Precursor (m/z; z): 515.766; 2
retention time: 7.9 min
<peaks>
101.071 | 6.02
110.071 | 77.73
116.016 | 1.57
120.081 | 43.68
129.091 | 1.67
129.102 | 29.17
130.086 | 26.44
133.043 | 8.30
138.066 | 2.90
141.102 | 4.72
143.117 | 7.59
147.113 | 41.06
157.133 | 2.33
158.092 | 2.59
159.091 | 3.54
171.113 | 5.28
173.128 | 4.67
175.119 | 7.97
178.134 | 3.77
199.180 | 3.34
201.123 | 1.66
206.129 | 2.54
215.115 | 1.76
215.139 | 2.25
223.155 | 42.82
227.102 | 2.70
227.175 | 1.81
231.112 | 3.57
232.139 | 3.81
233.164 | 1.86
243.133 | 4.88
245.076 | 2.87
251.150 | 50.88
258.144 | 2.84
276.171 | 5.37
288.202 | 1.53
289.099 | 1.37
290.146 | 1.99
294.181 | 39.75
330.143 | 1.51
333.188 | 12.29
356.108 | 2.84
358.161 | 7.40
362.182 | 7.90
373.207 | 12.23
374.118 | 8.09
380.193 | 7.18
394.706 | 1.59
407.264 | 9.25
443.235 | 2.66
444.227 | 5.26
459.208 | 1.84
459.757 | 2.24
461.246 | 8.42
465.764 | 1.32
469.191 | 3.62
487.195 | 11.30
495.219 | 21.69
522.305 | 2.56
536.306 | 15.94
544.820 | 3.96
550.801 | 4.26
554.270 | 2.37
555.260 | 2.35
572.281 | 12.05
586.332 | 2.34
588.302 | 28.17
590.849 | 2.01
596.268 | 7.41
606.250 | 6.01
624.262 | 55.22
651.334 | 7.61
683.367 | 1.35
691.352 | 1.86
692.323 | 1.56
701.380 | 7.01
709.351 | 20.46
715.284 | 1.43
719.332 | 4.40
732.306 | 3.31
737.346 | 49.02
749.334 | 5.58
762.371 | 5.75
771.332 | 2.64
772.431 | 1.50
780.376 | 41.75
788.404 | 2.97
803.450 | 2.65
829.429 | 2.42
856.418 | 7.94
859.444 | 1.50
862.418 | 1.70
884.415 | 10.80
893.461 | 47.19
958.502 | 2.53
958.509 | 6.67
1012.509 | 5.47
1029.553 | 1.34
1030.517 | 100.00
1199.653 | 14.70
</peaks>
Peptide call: EEVEHFLK, 70%; else EEVHEFLK, 25%
The peaks leave doubt about the order of one residue pair.
Precursor neutral mass: 1029.517 Da
Interpreted peaks for the first candidate: 147.113 is y1, 407.264 is y3, 772.431 is y6, 358.161 is b3, 624.262 is b5, 771.332 is b6, 884.415 is b7, 129.102 is y1-H2O, 130.086 is y1-NH3, 469.191 is b4-H2O, 606.250 is b5-H2O, 596.268 is a5, 856.418 is a7, 1030.517 is p, 495.219 is EVEH internal, 110.071 is immonium H, 120.081 is immonium F

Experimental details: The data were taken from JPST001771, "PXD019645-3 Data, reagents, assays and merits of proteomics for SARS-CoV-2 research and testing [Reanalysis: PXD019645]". The sample: material: cells. The peptides come from proteins digested with trypsin. Run on Orbitrap Fusion Lumos.